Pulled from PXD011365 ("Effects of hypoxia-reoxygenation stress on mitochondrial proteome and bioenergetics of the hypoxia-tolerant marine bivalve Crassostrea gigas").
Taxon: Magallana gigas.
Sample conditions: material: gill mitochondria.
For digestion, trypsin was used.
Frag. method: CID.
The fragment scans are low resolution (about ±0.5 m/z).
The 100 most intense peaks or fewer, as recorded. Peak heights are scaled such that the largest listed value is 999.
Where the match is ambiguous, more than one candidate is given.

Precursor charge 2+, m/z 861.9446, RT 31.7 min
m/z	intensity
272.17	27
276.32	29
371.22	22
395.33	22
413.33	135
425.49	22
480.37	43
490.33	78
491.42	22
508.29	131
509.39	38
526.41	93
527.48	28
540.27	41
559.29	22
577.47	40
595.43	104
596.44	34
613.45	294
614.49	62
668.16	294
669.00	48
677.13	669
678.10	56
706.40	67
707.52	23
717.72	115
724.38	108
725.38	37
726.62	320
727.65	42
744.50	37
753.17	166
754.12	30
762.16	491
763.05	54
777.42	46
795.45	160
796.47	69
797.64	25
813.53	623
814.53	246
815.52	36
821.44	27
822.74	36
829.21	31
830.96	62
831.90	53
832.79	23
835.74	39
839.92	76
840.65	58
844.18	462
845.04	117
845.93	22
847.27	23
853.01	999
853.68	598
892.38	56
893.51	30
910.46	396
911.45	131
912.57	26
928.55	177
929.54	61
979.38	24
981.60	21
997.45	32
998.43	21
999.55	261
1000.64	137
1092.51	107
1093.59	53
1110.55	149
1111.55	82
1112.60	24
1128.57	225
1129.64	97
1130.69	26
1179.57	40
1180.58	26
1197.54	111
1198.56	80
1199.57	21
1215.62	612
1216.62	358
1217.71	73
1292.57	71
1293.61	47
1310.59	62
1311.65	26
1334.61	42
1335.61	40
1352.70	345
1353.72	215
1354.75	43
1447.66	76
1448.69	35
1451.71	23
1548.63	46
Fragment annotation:
853.01  precursor-H2O++
677.13  y12++
813.53  y7
1215.62  y11
762.16  y14++
910.46  b9
1216.62  y11 iso1
1352.70  y12
726.62  y13++ or y6
613.45  y5
999.55  y9
814.53  y7 iso1
1128.57  y10
1353.72  y12 iso1
928.55  y8
795.45  b8
1110.55  b11
1000.64  y9 iso1
413.33  y3
508.29  b5
1197.54  b12
724.38  b7
1092.51  b11-H2O
595.43  b6
1129.64  y10 iso1
526.41  y4
490.33  b5-H2O
1447.66  b14
706.40  b7-H2O
614.49  y5 iso1
929.54  y8 iso1
892.38  b9-H2O
1093.59  b11-H2O iso1
777.42  b8-H2O
480.37  a5
1334.61  y12-H2O
1179.57  b12-H2O
577.47  b6-H2O
725.38  b7 iso1
1448.69  b14 iso1
997.45  b10
893.51  b9-H2O iso1
276.32  y2
527.48  y4 iso1
272.17  b3
1180.58  b12-H2O iso1
707.52  b7-H2O iso1
1451.71  y13
491.42  b5-H2O iso1
371.22  b4
395.33  y3-H2O
981.60  y9-H2O
998.43  b10 iso1
Best match: TVAVHSEADSLSLHTR
Est. probability: 99%
Elemental formula: C72H119N23O26; Precursor error: +2.9 ppm; Bonds covered: 13 of 15; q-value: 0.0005